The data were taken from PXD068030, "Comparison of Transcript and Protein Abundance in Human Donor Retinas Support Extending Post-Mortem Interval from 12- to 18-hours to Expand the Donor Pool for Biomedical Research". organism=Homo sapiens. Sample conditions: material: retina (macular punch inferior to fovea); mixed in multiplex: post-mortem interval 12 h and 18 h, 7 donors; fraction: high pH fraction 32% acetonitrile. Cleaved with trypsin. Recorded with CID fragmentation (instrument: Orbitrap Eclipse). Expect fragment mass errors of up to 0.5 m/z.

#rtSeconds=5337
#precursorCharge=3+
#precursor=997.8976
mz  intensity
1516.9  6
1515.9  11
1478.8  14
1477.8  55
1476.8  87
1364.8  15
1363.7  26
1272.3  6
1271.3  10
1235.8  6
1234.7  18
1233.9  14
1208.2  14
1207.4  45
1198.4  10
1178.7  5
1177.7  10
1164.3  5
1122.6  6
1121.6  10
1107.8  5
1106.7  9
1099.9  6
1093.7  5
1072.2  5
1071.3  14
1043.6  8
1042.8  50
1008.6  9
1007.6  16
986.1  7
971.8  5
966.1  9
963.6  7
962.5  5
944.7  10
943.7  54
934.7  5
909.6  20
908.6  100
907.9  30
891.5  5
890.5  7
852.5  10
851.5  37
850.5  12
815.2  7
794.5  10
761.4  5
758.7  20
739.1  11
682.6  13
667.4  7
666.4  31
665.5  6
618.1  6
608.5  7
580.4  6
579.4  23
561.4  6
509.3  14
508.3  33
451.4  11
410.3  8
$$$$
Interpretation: [TMTpro]-SALGQSC[Carbamidomethyl]LLELPQIAVVGGQSAGK[TMTpro] - secure
Formula: C118[13C]14H225N31[15N]4O40S | Precursor error: -0.3 ppm | Explained intensity: 85% | Bond coverage: 15 of 23 | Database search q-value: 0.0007 | Organism: Homo sapiens | Measured neutral mass: 2990.671 Da | Peptide ends: one end was not made by the enzyme
Fragment annotation: y_1 (451.4) | y_2 (508.3) | y_2 13C (509.3) | y_3 (579.4) | y_3 13C (580.4) | y_4 (666.4) | y_4 13C (667.4) | b_10(2+) (682.6) | b_11(2+) (739.1) | y_13(2+) (758.7) | b_5 (761.4) | y_5 (794.5) | y_14(2+) (815.2) | y_6 (851.5) | y_6 13C (852.5) | y_7-H2O (890.5) | b_14(2+) (907.9) | y_7 (908.6) | y_7 13C (909.6) | b_15-H2O(2+) (934.7) | b_15(2+) (943.7) | y_8 (1007.6) | b_17(2+) (1042.8) | b_18(2+) (1071.3) | b_19(2+) (1099.9) | y_9 (1106.7) | y_9 13C (1107.8) | b_8 (1121.6) | b_8 13C (1122.6) | y_10 (1177.7) | y_10 13C (1178.7) | b_21-H2O(2+) (1198.4) | b_21(2+) (1207.4) | b_22-H2O(2+) (1233.9) | b_9 (1234.7) | b_9 13C (1235.8) | b_23(2+) (1271.3) | b_10 (1363.7) | b_10 13C (1364.8) | b_11 (1476.8) | b_11 13C (1477.8) | y_13 (1515.9) | y_13 13C (1516.9)